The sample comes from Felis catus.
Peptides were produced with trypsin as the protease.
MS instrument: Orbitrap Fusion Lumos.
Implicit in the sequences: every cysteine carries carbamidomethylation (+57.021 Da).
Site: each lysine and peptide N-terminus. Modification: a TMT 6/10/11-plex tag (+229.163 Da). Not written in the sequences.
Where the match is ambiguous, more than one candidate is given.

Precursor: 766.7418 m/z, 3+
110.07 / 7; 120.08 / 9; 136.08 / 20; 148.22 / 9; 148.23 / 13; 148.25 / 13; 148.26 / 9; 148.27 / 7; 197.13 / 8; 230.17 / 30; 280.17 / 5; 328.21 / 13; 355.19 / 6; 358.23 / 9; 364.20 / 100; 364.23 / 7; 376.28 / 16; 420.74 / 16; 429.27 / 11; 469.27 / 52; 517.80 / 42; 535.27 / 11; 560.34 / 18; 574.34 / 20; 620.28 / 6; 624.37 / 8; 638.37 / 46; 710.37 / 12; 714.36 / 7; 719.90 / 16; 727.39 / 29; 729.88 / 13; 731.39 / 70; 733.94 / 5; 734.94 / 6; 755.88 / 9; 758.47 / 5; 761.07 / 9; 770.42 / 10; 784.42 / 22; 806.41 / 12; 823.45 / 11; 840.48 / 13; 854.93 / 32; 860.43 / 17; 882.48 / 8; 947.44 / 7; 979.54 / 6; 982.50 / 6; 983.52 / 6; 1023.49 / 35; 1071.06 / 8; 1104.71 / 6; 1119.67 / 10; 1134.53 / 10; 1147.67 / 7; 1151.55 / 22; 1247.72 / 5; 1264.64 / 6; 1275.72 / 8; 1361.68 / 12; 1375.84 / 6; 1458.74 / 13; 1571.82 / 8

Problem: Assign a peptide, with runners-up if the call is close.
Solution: ERPDLPPIQYEPVLCSR (prob. 0.98)

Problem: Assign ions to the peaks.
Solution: 364.20 [b4^2], 731.39 [y6], 469.27 [b6^2], 638.37 [b9^2], 517.80 [b7^2], 1023.49 [y8], 230.17 [whole tag], 727.39 [b4], 784.42 [b11^2], 1151.55 [y9], 574.34 [b8^2], 136.08 [imm(Y)], 860.43 [y7], 420.74 [b5^2], 719.90 [b10^2], 729.88 [y12^2], 840.48 [b5], 1458.74 [y12], 1361.68 [y11], 710.37 [b4-NH3], 535.27 [y4], 823.45 [b5-NH3], 1119.67 [a8], 1134.53 [y9-NH3], 761.07 [prec-NH3^3], 197.13 [int(PV)], 1571.82 [y13], 1275.72 [b9], 882.48 [b13^2], 1147.67 [b8], 714.36 [y6-NH3], 1264.64 [y10], 355.19 [b4-H2O^2], 1247.72 [a9]

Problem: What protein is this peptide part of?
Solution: Protein transport protein SEC23 (SEC23A, A0ABI7X7P2), residues 47 to 63.